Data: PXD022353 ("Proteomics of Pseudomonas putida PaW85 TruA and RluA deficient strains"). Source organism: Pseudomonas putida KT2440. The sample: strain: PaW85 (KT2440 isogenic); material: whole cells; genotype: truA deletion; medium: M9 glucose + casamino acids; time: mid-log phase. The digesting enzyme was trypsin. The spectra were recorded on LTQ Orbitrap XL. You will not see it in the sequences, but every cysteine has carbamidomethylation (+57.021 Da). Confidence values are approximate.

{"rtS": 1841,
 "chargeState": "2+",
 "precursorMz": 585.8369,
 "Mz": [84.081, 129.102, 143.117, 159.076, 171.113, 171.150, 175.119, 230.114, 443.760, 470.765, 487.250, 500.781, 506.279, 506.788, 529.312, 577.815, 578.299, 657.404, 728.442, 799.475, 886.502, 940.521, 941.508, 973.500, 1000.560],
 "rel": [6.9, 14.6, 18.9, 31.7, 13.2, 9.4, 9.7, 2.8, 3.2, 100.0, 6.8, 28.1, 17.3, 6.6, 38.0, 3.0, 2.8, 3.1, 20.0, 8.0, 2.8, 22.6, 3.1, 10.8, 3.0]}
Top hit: AVNSAAKPASVR
P(correct): 90%
PTMs: none | Elemental formula: C49H87N17O16 | Error: +6.5 ppm | Bonds covered: 7 of 11 | Protein match: MFS transporter (PP_1112, Q88NU2) | Position in protein: 195-206 | Organism: Pseudomonas putida | Precursor neutral mass: 1169.659 Da
Peak labels: 84.081 -> immonium K-NH3 | 143.117 -> a2+ | 171.113 -> b2+ | 175.119 -> y1+ | 230.114 -> internal SAA | 443.760 -> y9++ | 500.781 -> y10++ | 529.312 -> y5+ | 657.404 -> y6+ | 728.442 -> y7+ | 799.475 -> y8+ | 886.502 -> y9+ | 1000.560 -> y10+